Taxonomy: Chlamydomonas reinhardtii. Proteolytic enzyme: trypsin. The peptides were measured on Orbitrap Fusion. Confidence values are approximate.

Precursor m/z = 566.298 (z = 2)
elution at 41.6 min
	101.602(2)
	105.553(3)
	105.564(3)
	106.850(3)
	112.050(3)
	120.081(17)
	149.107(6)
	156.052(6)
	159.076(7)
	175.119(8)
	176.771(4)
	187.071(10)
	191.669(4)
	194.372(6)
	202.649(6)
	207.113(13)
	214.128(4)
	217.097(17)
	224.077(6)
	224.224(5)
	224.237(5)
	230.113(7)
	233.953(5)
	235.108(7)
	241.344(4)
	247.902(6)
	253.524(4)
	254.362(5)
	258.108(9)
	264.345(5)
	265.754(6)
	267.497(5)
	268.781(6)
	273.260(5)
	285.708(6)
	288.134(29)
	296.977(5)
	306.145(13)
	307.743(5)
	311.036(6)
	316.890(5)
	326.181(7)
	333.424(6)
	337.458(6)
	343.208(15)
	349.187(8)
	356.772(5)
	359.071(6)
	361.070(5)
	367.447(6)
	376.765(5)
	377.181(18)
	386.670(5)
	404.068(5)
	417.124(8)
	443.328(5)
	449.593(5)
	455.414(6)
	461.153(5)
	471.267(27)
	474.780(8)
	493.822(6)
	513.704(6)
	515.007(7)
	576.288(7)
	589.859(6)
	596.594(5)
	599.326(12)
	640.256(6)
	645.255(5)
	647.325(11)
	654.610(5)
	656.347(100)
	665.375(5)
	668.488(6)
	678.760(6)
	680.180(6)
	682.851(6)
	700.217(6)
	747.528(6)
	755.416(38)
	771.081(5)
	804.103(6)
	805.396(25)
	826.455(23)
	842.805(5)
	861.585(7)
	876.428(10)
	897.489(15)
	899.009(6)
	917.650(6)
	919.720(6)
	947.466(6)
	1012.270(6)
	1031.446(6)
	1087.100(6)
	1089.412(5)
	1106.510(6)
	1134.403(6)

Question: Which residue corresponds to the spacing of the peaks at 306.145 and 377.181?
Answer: The observed gap, 71.036, agrees with the residue mass of alanine (A), 71.037.

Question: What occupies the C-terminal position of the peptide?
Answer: That is arginine (R).

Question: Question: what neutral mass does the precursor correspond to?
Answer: Take the m/z, subtract 1.00728, multiply what remains by 2, and you get 1130.581 Da.

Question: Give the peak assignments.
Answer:
m/z 175.119: y1
m/z 343.208: y3
m/z 471.267: y5
m/z 599.326: y6
m/z 656.347: y7
m/z 755.416: y8
m/z 826.455: y9
m/z 897.489: y10
m/z 235.108: b2
m/z 306.145: b3
m/z 377.181: b4
m/z 326.181: y3-NH3
m/z 217.097: b2-H2O
m/z 288.134: b3-H2O
m/z 207.113: a2
m/z 349.187: a4
m/z 159.076: int. SA
m/z 230.113: int. SAA
m/z 120.081: imm F

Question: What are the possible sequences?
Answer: FSAAVGQGAPAR - 99%
Likely also present: DAAAGTAGAWSR, charge 2, m/z 567.27; its peaks: b2 187.071, b3 258.108, y5 576.288, y6 647.325, y8 805.396, y9 876.428, y10 947.466